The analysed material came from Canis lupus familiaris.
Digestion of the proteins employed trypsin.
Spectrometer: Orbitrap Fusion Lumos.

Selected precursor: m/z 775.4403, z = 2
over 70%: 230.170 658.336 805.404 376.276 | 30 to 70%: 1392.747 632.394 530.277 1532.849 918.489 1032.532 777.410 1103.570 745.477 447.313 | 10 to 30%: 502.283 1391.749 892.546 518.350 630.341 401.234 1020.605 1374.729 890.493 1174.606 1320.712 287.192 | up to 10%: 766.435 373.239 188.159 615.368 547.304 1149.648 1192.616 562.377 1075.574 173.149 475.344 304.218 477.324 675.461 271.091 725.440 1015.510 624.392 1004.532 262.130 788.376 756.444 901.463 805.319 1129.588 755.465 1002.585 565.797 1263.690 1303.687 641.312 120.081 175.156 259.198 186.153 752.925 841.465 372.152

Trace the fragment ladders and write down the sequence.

With a charge of 2+, the precursor at m/z 775.4403 amounts to 1548.866 Da as a neutral molecule.

y ions in order from the C-terminus, measured from water plus a proton (19.018):
y1 376.276: +357.258 = K(+229.16)
y2 447.313: +71.037 = A
y3 518.350: +71.037 = A
y4 632.394: +114.044 = N
y5 745.477: +113.083 = L/I
y6 892.546: +147.069 = F
y7 1020.605: +128.059 = Q
y8 1149.648: +129.043 = E
y9 1263.690: +114.042 = N
From: last y ion; to: whole peptide (MH+); difference: 286.18 = G with the terminal +229.16

Stepping through the b ions from the N-terminus, beginning from a proton (1.007):
b1 287.192: +286.185 = G with the terminal +229.16
b2 401.234: +114.042 = N
b3 530.277: +129.043 = E
b4 658.336: +128.059 = Q
b5 805.404: +147.068 = F
b6 918.489: +113.085 = L/I
b7 1032.532: +114.043 = N
b8 1103.570: +71.038 = A
b9 1174.606: +71.036 = A
Between the last b ion and the whole peptide (MH+ - H2O): 357.26 = K(+229.16)

The match is the peptide [+229.1629]-GNEQFINAAK[+229.1629]. Its calculated mass is 1548.867 Da. The mass differences alone cannot distinguish L from I.

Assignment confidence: very high
Assigned peaks: y1 = 376.276, y2 = 447.313, y3 = 518.350, y4 = 632.394, y5 = 745.477, y5++ = 373.239, y6 = 892.546, y7 = 1020.605, y8 = 1149.648, y9 = 1263.690, b1 = 287.192, b2 = 401.234, b3 = 530.277, b4 = 658.336, b5 = 805.404, b6 = 918.489, b7 = 1032.532, b8 = 1103.570, b9 = 1174.606, y4-NH3 = 615.368, b4-NH3 = 641.312, b5-NH3 = 788.376, b6-NH3 = 901.463, b7-NH3 = 1015.510, a1 = 259.198, a3 = 502.283, a4 = 630.341, a5 = 777.410, a6 = 890.493, a7 = 1004.532, a8 = 1075.574, parent-H2O++ = 766.435, internal NEQ = 372.152, F immonium = 120.081, whole tag = 230.170